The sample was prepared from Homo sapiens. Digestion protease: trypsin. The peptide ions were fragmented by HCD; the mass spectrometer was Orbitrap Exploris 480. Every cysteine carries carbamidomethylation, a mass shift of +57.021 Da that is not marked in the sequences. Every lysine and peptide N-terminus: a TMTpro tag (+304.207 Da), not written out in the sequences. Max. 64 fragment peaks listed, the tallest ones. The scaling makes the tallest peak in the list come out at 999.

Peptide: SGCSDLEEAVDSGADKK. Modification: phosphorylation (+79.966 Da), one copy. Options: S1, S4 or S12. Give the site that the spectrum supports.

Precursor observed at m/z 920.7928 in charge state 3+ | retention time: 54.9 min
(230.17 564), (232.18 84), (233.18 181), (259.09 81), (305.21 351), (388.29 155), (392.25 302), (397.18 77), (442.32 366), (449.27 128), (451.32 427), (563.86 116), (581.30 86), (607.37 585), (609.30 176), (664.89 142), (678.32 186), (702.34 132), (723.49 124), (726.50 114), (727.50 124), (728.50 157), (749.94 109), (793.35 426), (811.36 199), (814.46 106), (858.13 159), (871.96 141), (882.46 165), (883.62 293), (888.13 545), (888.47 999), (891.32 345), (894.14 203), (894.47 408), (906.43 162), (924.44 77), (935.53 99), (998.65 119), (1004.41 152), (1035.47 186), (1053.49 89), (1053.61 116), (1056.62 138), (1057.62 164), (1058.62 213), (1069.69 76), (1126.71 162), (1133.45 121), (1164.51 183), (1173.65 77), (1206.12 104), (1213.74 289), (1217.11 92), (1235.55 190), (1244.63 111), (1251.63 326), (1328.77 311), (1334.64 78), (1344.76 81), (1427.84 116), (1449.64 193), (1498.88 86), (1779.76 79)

On the basis of b1 at 392.25, b2 at 449.27 and b3 at 609.30, the site that fits is S4, not S1. The ions y6++ at 607.37, b5 at 891.32 and y7 at 1328.77 fit S4 and not S12. S4 is the site: SGCS[Phospho]DLEEAVDSGADKK.

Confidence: 99%
Matched peaks: 259.09 [internal-EE], 305.21 [whole tag], 392.25 [b1], 442.32 [y2++], 449.27 [b2], 451.32 [y1], 563.86 [y5++], 581.30 [a3], 607.37 [y6++], 609.30 [b3], 664.89 [y7++], 678.32 [b4-H3PO4], 749.94 [y9++], 793.35 [b5-H3PO4], 814.46 [y10++], 883.62 [y2], 888.13 [precursor-H3PO4+++], 888.47 [precursor-H3PO4+++ iso1], 891.32 [b5], 906.43 [b6-H3PO4], 935.53 [y12++], 998.65 [y3], 1004.41 [b6], 1035.47 [b7-H3PO4], 1069.69 [y4], 1126.71 [y5], 1133.45 [b7], 1164.51 [b8-H3PO4], 1213.74 [y6], 1235.55 [b9-H3PO4], 1328.77 [y7], 1427.84 [y8], 1449.64 [b11-H3PO4], 1498.88 [y9], 1779.76 [b15-H3PO4]